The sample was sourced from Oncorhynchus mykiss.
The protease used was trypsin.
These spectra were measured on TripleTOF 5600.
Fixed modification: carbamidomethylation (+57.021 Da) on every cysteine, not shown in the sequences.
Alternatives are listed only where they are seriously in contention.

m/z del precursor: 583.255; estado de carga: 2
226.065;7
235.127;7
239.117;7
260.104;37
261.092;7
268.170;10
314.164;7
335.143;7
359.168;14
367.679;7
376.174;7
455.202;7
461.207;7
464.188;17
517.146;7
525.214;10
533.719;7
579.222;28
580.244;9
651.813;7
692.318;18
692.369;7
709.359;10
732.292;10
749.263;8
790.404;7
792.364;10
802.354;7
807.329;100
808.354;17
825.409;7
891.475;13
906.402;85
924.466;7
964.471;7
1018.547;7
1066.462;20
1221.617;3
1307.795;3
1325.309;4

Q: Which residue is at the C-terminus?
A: It is arginine (R).

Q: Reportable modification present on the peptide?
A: No, nothing to report.

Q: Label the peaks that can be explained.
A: 260.104 -> b2, 359.168 -> b3, 464.188 -> y3, 525.214 -> y8-NH3^2+, 533.719 -> y8^2+, 579.222 -> y4, 807.329 -> y6, 906.402 -> y7

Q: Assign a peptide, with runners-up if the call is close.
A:
1. VCVDIDECR (firm, 99%)

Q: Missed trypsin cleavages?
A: Missed cleavages: none.